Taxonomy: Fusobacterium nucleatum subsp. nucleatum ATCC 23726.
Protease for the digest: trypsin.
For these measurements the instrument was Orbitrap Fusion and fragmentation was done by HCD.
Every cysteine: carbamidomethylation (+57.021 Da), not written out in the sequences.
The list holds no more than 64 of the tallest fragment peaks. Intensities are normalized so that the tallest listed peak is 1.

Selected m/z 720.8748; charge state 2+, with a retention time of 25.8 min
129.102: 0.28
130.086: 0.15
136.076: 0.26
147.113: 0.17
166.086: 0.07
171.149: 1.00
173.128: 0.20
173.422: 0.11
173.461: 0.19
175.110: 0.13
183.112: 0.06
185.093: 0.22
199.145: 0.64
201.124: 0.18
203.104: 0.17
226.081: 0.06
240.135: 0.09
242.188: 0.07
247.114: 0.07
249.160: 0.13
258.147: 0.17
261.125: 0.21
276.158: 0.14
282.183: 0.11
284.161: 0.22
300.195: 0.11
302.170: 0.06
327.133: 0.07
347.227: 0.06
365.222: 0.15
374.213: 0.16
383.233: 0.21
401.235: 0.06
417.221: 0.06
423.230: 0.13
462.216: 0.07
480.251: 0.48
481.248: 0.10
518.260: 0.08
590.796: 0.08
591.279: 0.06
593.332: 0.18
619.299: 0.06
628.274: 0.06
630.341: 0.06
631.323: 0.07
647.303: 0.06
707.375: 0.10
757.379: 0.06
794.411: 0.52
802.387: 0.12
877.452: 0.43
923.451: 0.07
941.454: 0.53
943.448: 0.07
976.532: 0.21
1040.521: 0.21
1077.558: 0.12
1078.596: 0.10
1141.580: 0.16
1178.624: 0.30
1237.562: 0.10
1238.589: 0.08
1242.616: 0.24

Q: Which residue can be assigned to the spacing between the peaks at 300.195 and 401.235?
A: It works out to 101.040, which fits threonine (T) (residue mass 101.048).

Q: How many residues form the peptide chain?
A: It has 13 residues.

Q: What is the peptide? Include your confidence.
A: VVTTVM(ox)SNIGFEK
How sure: firm

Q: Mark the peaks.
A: y1 = 147.11, y2 = 276.16, y3 = 423.23, y4 = 480.25, y5 = 593.33, y6 = 707.38, y7 = 794.41, y8 = 941.45, y9 = 1040.52, y10 = 1141.58, y11 = 1242.62, b2 = 199.15, b3 = 300.20, b4 = 401.24, y1-H2O = 129.10, y1-NH3 = 130.09, y2-H2O = 258.15, y8-CH4SO = 877.45, y8-H2O = 923.45, y8-H2O(2+) = 462.22, y11-CH4SO = 1178.62, b3-H2O = 282.18, b4-H2O = 383.23, a2 = 171.15, internal-VT-CO = 173.13, internal-TT-CO = 175.11, internal-VT-H2O = 183.11, internal-TT-H2O = 185.09, internal-VT = 201.12, internal-TT = 203.10, internal-VM(ox) = 247.11

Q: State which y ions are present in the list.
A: y1, y2, y3, y4, y5, y6, y7, y8, y9, y10 and y11.

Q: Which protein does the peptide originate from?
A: Phosphoglucosamine mutase (glmM, Q8R6A7), residues 284 to 296.

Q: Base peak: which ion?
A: mz=171.149; ion=a2; description=the first 2 residues (VV), charge 1+, minus CO

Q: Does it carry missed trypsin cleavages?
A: There are none.